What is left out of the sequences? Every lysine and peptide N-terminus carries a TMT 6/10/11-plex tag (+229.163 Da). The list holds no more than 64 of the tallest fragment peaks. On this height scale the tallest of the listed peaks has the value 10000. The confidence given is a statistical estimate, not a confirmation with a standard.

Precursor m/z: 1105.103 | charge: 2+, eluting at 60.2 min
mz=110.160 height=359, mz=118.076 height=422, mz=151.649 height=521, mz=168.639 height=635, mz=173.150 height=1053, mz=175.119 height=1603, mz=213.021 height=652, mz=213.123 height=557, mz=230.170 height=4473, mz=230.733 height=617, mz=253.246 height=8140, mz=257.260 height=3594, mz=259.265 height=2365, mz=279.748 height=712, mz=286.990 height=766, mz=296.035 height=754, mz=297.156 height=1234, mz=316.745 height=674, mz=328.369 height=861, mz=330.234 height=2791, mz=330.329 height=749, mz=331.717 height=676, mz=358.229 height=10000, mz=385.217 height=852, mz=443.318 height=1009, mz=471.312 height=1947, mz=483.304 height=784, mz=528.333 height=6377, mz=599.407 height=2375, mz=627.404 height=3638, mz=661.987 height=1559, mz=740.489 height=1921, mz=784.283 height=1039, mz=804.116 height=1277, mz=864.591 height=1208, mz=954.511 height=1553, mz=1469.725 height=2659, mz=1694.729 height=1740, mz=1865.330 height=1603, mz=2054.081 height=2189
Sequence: QIGVIGWGSQGPAQAQNLR
Confidence in the match: good
Formula: C94[13C]4H158N29[15N]O28
Bond coverage: 7 of 18
Measured neutral mass: 2208.191 Da
Order taken from the database: G6-Q10, G11-L18
Assignments:
175.119: y1+
230.170: cleaved tag
297.156: internal PAQ
330.234: a1+
358.229: b1+
385.217: y3-NH3+
443.318: a2+
471.312: b2+
528.333: b3+
599.407: a4+
627.404: b4+
740.489: b5+
954.511: y9+
1469.725: y14+

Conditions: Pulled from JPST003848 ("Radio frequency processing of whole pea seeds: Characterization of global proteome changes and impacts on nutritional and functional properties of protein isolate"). In terms of species, the sample is from Lathyrus oleraceus subsp. oleraceus. Conditions of this sample: material: seed protein isolate. Proteins were subjected to digestion with trypsin. Spectra from Q Exactive.